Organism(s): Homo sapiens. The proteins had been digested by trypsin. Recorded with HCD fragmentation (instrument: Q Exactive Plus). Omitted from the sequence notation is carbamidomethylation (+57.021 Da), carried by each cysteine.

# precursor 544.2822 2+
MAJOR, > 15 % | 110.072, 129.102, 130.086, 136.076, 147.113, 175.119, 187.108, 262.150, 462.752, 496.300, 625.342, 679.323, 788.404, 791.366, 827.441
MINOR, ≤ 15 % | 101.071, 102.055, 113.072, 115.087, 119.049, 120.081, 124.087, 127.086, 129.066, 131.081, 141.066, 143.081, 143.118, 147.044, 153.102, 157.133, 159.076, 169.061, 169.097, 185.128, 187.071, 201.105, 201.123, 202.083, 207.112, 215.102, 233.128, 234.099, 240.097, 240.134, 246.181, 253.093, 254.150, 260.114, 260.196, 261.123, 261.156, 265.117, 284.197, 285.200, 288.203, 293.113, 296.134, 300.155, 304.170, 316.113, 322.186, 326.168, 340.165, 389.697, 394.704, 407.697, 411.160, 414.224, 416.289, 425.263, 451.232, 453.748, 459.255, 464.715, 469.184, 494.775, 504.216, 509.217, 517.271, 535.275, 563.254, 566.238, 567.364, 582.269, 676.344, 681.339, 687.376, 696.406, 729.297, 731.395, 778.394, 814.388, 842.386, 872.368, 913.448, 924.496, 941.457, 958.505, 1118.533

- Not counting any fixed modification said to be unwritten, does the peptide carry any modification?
  None to report.

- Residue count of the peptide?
  Residue count: 9.

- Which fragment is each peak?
  102.06 -> a1+; 110.07 -> imm H; 136.08 -> imm Y; 159.08 -> a2+; 169.06 -> b2-H2O+; 175.12 -> y1+; 187.07 -> b2+; 288.20 -> y2+; 300.16 -> b3+; 304.17 -> y5-H2O++; 322.19 -> AHI internal; 394.70 -> y6++; 425.26 -> y3+; 451.23 -> EAHI internal; 496.30 -> y4+; 535.28 -> prec-H2O++; 625.34 -> y5+; 788.40 -> y6+; 913.45 -> b8+; 958.51 -> y8+

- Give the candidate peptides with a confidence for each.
  1) EGIYEAHIR (high)

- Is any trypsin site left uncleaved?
  No.

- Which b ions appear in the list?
  b2, b3 and b8.